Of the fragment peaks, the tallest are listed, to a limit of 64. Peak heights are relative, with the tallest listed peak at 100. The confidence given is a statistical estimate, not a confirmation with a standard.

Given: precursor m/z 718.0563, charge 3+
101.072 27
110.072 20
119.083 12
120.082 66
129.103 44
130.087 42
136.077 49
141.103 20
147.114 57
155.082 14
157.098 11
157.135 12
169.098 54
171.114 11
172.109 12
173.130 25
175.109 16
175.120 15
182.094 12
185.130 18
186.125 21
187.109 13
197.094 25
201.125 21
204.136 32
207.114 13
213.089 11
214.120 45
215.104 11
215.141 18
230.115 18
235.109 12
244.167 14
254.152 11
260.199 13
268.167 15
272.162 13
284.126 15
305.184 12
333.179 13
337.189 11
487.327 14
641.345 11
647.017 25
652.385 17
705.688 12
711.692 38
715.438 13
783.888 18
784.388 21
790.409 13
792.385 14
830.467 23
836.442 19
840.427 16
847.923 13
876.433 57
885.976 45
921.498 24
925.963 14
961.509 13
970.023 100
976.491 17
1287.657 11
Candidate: VNPAVIRN[Deamidated]NQSQDLDNLIK, 35% or VNPAVIRNNQ[Deamidated]SQDLDNLIK, 25% or VNPAVIRNN[Deamidated]QSQDLDNLIK, 20% or VNPAVIRNNQSQ[Deamidated]DLDNLIK, 15%
Organism: Homo sapiens
Marked peaks, assuming the first: 101.072 = Imm-Q, 129.103 = y1-H2O, 130.087 = y1-NH3, 147.114 = y1, 186.125 = a2, 197.094 = b2-NH3, 214.120 = b2, 244.167 = y4^2+, 260.199 = y2, 268.167 = int. PAV, 487.327 = y4, 647.017 = y17^3+, 652.385 = int. PAVIRN[Deamidated], 715.438 = y6, 830.467 = y7, 836.442 = y14^2+, 885.976 = y15^2+, 921.498 = y16^2+, 970.023 = y17^2+, 1287.657 = y11

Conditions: Sample species: Homo sapiens. Conditions of this sample: material: saliva; clinical group: healthy; fraction: 4. Protease: trypsin. MS2 fragmentation method: HCD.